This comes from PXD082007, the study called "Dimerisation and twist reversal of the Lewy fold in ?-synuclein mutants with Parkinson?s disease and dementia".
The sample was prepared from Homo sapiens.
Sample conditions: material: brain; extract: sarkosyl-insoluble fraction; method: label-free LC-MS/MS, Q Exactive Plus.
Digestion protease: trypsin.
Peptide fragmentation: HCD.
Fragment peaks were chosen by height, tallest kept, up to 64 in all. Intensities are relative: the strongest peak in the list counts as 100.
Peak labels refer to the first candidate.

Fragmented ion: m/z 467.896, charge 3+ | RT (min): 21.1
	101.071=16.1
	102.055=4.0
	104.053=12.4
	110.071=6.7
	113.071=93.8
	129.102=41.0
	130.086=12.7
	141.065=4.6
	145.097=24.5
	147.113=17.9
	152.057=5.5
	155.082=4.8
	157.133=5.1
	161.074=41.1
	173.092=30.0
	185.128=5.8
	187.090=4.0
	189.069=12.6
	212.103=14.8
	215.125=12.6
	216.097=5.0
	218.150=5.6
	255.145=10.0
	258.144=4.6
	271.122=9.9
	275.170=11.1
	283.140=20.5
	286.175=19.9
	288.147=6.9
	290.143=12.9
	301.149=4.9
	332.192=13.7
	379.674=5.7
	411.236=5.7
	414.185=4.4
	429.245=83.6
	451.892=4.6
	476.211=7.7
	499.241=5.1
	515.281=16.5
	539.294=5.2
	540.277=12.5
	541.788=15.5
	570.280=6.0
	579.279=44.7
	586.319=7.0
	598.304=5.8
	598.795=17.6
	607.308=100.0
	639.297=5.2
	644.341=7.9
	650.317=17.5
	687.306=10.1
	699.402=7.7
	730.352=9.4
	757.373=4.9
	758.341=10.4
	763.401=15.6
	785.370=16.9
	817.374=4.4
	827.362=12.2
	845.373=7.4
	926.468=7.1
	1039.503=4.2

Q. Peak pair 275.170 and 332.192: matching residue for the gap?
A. A residue mass of 57.021, that of glycine (G), matches the observed gap of 57.022.

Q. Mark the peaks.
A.
| m/z | ion |
|---|---|
| 147.113 | y_1 +K |
| 218.150 | y_2 +A |
| 275.170 | y_3 +G |
| 332.192 | y_4 +G |
| 429.245 | y_5 +P |
| 215.125 | y_5 2+ |
| 644.341 | y_7 +SQ |
| 926.468 | y_10 +PNA |
| 541.788 | y_11 2+ +R |
| 607.308 | y_12 2+ +M |
| 189.069 | b_2 +GM |
| 476.211 | b_4 +MR |
| 687.306 | b_6 +PN |
| 758.341 | b_7 +A |
| 379.674 | b_7 2+ |
| 845.373 | b_8 +S |
| 129.102 | y_1-H2O |
| 130.086 | y_1-NH3 |
| 258.144 | y_3-NH3 |
| 540.277 | y_6-NH3 |
| 598.304 | y_12-H2O 2+ |
| 598.795 | y_12-NH3 2+ |
| 827.362 | b_8-H2O |
| 414.185 | b_8-H2O 2+ |
| 161.074 | a_2 |
| 730.352 | a_7 |
| 817.374 | a_8 |
| 155.082 | PG internal |
| 212.103 | PN internal |
| 216.097 | SQ internal |
| 283.140 | PNA internal |
| 288.147 | MR internal |
| 499.241 | MRPN internal |
| 101.071 | imm Q |
| 104.053 | imm M |

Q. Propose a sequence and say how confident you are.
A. GMMRPNASQPGGAK - 99%

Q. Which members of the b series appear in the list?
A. b2, b4, b6, b7 and b8.